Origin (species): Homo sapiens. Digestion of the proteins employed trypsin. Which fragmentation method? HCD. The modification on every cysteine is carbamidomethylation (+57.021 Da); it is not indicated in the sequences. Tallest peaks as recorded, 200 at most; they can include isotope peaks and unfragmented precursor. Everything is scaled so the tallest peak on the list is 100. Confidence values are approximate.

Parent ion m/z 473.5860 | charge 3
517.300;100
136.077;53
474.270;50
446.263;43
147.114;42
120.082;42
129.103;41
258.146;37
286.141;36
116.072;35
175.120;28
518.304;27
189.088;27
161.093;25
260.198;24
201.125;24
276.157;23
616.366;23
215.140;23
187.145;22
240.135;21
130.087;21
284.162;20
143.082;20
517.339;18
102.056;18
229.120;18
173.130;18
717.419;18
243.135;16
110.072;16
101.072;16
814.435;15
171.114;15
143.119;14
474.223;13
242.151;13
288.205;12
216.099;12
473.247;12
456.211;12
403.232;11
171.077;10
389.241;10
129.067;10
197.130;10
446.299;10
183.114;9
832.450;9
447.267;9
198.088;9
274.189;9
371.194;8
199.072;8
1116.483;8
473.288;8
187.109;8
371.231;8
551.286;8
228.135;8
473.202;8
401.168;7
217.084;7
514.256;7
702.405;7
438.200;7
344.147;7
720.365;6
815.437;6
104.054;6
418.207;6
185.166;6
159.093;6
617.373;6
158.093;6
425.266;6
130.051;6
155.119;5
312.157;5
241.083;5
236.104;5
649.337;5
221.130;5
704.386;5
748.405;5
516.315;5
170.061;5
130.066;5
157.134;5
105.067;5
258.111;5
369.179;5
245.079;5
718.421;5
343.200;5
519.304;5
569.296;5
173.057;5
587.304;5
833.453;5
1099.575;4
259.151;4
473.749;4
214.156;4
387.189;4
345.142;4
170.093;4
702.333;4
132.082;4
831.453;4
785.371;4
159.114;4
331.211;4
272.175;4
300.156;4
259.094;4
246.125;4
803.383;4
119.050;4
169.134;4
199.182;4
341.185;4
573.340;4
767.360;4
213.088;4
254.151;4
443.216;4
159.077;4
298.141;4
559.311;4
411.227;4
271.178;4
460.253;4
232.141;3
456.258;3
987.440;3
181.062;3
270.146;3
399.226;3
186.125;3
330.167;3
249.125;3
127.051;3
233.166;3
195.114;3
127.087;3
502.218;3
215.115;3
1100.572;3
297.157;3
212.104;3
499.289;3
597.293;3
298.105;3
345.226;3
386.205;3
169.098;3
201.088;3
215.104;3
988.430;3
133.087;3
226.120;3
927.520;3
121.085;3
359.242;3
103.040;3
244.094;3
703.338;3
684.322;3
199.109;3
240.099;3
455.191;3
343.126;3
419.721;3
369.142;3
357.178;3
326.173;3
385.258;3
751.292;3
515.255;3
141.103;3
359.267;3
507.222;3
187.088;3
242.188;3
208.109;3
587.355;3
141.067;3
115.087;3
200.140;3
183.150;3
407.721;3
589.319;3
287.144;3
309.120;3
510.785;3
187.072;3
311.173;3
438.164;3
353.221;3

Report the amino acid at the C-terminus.
K = lysine.

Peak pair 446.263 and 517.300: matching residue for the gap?
Here the gap is 71.037, a match for alanine (A) with its residue mass of 71.037.

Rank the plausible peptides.
STLGDLDTVAGLEK [0.99]

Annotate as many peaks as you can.
  147.114 y1
  276.157 y2
  389.241 y3
  446.263 y4
  517.300 y5
  616.366 y6
  717.419 y7
  832.450 y8
  189.088 b2
  587.304 b6
  702.333 b7
  803.383 b8
  129.103 y1-H2O
  130.087 y1-NH3
  258.146 y2-H2O
  371.231 y3-H2O
  499.289 y5-H2O
  814.435 y8-H2O
  407.721 y8-H2O(2+)
  927.520 y9-H2O
  1099.575 y11-H2O
  171.077 b2-H2O
  284.162 b3-H2O
  341.185 b4-H2O
  456.211 b5-H2O
  569.296 b6-H2O
  684.322 b7-H2O
  785.371 b8-H2O
  161.093 a2
  559.311 a6
  228.135 int(VAG)
  242.151 int(AGL)
  286.141 int(LGD)
  300.156 int(GLE)
  312.157 int(LDT-H2O)
  330.167 int(LDT)
  344.147 int(DLD)
  371.194 int(AGLE)
  387.189 int(TLGD)
  399.226 int(LGDL)
  401.168 int(GDLD)
  102.056 Imm-E
  259.151 y2-H2O M+1
  287.144 int(LGD) M+1
  447.267 y4 M+1
  518.304 y5 M+1
  519.304 y5 M+2
  617.373 y6 M+1
  703.338 b7 M+1
  718.421 y7 M+1
  815.437 y8-H2O M+1
  833.453 y8 M+1
  1100.572 y11-H2O M+1